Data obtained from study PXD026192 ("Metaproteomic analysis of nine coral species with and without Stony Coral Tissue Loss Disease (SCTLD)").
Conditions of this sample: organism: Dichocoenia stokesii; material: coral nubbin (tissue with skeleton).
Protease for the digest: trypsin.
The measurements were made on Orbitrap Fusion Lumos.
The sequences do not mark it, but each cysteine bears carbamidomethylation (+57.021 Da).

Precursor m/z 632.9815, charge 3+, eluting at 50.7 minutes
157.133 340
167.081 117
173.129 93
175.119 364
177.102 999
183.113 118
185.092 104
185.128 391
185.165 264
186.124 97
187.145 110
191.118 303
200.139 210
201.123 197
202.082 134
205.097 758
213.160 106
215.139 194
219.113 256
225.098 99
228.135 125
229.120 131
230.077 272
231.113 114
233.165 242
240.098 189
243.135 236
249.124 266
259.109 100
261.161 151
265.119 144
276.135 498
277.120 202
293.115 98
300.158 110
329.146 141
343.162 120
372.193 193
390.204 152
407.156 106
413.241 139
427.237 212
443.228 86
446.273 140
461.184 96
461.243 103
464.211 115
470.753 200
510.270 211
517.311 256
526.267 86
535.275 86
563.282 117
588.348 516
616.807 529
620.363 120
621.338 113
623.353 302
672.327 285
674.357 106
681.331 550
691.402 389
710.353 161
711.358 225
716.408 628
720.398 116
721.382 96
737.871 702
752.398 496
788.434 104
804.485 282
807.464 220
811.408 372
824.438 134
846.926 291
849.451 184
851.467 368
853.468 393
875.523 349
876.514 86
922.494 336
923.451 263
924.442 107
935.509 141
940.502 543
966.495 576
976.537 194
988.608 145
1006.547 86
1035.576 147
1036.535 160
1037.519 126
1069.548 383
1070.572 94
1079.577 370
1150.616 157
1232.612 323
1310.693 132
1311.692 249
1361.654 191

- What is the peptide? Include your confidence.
  GFAFLEYESHQAASLAR
Chance of being right: 99%

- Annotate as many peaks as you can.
  177.102 a2, 205.097 b2, 737.871 y13++, 716.408 y7, 681.331 y12++, 940.502 y9, 616.807 y11++, 588.348 y6, 276.135 b3, 853.468 y8, 185.128 internal LA, 1069.548 y10, 811.408 y14++, 175.119 y1, 157.133 internal LA-CO, 922.494 y9-H2O, 1232.612 y11, 191.118 internal FA-CO, 846.926 y15++, 672.327 y12-H2O++, 219.113 internal FA, 517.311 y5, 233.165 internal FL-CO, 243.135 internal LE, 427.237 y8++, 470.753 y9++, 201.123 internal SL, 215.139 internal LE-CO, 372.193 internal FLE-H2O, 1361.654 y12, 390.204 internal FLE, 261.161 internal FL, 265.119 internal EY-CO, 446.273 y4, 183.113 internal SL-H2O, 461.243 internal AFLE, 225.098 internal SH, 293.115 internal EY, 173.129 internal SL-CO, 526.267 y10-H2O++, 535.275 y10++

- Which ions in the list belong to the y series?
  y1, y4, y5, y6, y7, y8, y9, y10, y11, y12, y13, y14 and y15.

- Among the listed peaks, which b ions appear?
  b2 and b3.